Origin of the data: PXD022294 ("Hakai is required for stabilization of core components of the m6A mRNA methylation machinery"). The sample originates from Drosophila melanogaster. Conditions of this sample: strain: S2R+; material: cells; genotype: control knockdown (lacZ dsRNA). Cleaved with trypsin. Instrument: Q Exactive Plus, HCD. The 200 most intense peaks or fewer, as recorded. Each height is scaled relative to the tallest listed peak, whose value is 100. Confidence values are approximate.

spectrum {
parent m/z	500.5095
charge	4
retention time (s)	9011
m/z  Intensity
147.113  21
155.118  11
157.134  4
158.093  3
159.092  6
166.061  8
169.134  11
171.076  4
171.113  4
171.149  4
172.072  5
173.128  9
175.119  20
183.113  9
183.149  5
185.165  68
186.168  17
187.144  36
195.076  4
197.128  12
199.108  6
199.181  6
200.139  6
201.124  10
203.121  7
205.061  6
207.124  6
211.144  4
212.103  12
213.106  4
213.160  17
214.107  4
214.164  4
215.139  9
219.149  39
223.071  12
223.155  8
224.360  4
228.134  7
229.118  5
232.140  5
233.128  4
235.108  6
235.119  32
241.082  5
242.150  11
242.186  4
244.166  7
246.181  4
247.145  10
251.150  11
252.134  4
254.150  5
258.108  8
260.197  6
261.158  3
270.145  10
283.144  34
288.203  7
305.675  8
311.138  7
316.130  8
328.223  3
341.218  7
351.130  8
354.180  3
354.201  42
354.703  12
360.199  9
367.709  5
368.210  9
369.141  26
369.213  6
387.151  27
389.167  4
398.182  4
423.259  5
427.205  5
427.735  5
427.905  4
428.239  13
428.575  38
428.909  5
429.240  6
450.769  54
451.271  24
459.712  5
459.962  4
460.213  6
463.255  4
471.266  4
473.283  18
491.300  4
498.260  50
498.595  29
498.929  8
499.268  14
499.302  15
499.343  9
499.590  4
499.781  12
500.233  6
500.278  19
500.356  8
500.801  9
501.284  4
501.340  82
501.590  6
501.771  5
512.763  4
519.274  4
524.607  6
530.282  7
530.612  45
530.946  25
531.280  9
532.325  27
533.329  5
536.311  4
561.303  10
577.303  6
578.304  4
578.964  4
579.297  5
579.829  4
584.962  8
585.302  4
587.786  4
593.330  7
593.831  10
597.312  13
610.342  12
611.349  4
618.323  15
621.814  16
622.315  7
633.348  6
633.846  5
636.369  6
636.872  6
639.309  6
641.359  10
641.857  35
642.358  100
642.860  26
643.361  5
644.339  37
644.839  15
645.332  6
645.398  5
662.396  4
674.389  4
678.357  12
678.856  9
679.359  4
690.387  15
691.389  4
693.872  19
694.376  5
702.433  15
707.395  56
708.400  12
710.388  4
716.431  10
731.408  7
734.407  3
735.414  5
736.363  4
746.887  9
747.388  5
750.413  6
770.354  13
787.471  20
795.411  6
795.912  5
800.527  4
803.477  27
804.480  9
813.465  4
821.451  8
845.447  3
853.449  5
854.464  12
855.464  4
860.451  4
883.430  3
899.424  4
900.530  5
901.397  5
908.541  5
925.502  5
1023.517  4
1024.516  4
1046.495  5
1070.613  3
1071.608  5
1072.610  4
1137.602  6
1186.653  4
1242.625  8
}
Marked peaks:
707.395	y6
498.260	y13³⁺
530.612	y14³⁺
354.201	y6²⁺
219.149	a2
498.595	y13³⁺+i
530.946	y14³⁺+i
175.119	y1
473.283	y4
621.814	y11²⁺
854.464	y7
678.357	y12²⁺
708.400	y6+i
354.703	y6²⁺+i
610.342	y5
247.145	b2
531.280	y14³⁺+2i
746.887	y13²⁺
360.199	y3
678.856	y12²⁺+i
305.675	y5²⁺
584.962	y15³⁺
498.929	y13³⁺+2i
1242.625	y11
622.315	y11²⁺+i
795.411	y14²⁺
795.912	y14²⁺+i
925.502	y8
747.388	y13²⁺+i
232.140	y2
427.735	y7²⁺
389.167	int STEA
398.182	int YPH
585.302	y15³⁺+i
855.464	y7+i
611.349	y5+i
679.359	y12²⁺+2i
463.255	y8²⁺
158.093	y1-NH3
Interpretation: VFYPHLSTEAFPHLQGR
Match confidence: 0.99
Chemical formula: C94H135N25O24
Intensity explained: 25%
Backbone bonds with an ion: 13 of 16
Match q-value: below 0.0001
Neutral mass: 1998.009 Da
Order taken from the database: V1-F2, S7-E9
Probable second peptide in the scan: VPTGLPFIR, 2+, precursor 500.30. Ions: b2 197.128, y2 288.203, y4 532.325, y6 702.433, y7 803.477, y8 900.530